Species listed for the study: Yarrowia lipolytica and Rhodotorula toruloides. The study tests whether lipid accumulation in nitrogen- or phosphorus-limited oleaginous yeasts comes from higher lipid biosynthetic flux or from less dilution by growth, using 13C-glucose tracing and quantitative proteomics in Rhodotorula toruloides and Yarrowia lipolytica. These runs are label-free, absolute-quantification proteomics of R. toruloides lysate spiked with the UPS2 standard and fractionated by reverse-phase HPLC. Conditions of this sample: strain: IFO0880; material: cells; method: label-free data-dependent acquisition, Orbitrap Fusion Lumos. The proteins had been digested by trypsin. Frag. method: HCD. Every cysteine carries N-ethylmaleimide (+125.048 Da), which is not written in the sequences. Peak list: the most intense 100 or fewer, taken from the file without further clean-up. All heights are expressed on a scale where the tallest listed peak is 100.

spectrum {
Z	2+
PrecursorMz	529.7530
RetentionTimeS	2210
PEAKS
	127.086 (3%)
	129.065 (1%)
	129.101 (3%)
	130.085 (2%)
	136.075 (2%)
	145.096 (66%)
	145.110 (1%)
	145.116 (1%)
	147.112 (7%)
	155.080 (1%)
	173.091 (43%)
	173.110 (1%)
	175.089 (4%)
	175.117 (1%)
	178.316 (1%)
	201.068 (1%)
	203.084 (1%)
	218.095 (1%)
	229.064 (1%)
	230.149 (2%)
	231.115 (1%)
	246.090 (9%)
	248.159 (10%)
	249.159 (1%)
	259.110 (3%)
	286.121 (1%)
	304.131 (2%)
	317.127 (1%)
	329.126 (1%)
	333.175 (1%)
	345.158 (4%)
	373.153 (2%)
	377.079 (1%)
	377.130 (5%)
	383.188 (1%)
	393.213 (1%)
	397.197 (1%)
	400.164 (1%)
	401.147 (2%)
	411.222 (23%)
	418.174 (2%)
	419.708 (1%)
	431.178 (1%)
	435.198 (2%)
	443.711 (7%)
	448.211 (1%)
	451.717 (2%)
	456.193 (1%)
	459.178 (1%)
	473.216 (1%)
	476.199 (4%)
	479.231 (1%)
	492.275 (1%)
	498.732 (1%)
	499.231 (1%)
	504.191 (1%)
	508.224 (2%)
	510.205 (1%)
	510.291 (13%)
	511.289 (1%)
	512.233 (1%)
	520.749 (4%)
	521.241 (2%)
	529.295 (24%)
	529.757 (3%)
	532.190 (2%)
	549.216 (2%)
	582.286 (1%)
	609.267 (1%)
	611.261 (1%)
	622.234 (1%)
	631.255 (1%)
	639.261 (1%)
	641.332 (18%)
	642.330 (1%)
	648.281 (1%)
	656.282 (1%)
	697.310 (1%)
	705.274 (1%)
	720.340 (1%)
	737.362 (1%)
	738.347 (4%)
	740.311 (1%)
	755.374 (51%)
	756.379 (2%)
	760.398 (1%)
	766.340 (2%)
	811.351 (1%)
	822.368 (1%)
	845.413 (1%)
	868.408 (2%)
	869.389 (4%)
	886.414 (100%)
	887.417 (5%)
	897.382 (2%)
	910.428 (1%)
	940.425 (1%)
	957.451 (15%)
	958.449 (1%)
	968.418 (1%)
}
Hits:
  TAMNMVYTK 0.99
PTMs: none; Calculated monoisotopic mass: 1057.4936 Da; Mass error: -2.1 ppm; Share of listed intensity explained: 86%; Bonds covered: 8 of 8; Neutral mass: 1057.491 Da; Order not shown by the fragments: none
Ion assignments:
886.414	y7
145.096	a2
755.374	y6
173.091	b2
411.222	y3
641.332	y5
957.451	y8
510.291	y4
248.159	y2
246.090	internal MN
443.711	y7^2+
147.112	y1
377.130	internal MNM
887.417	y7 13C
738.347	y6-NH3
175.089	internal AM-CO
345.158	internal NMV
520.749	precursor-H2O^2+
476.199	internal MNMV
869.389	y7-NH3
129.101	y1-H2O
136.075	imm Y
304.131	b3
418.174	b4
130.085	y1-NH3
508.224	internal NMVY
521.241	precursor-NH3^2+
435.198	y7-NH3^2+
868.408	y7-H2O
230.149	y2-H2O
549.216	b5
532.190	b5-NH3
401.147	b4-NH3
756.379	y6 13C
286.121	b3-H2O
203.084	internal AM
317.127	internal AMN
218.095	internal MN-CO
631.255	b6-NH3
393.213	y3-H2O
400.164	b4-H2O
737.362	y6-H2O
648.281	b6
479.231	y8^2+
940.425	y8-NH3
958.449	y8 13C
642.330	y5 13C
492.275	y4-H2O
155.080	b2-H2O
231.115	internal MV
811.351	b7